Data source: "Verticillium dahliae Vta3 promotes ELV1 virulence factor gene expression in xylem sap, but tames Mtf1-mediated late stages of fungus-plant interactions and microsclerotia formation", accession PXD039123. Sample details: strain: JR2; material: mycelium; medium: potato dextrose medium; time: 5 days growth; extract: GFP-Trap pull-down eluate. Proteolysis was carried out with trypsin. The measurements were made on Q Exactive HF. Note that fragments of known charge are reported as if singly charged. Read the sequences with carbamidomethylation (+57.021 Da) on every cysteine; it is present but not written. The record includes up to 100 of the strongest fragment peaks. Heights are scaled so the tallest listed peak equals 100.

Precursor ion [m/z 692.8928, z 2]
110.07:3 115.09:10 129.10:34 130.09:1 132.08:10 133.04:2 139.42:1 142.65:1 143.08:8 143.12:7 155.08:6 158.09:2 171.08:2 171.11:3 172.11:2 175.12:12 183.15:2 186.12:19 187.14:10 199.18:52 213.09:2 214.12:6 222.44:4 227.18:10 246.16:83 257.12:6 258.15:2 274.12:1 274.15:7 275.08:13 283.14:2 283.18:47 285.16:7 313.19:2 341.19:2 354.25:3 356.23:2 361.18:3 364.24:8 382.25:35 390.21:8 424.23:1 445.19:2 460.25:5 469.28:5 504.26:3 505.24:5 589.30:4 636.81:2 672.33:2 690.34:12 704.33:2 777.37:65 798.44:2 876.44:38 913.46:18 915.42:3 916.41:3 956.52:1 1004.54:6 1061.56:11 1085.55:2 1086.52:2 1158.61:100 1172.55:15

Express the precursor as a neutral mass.
1383.771 Da. Working: subtract the proton mass 1.00728 from the m/z, then multiply by 2.

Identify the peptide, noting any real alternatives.
- IIPGKVSTEVDAR: secure

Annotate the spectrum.
y1 175.12
y2 246.16
y3 361.18
y4 460.25
y5 589.30
y6 690.34
y7 777.37
y8 876.44
y9 1004.54
y10 1061.56
y11 1158.61
b2 227.18
y1-NH3 158.09
y6-H2O 672.33
a2 199.18
internal PG 155.08
internal GK 186.12
internal PGK 283.18
internal PGKV 382.25
internal PGKVS 469.28

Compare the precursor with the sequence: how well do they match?
Calc. m/z 692.8934, error -0.8 ppm.

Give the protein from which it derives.
Transaldolase (BJF96_g5255, A0A444RSW9), residues 89 to 101.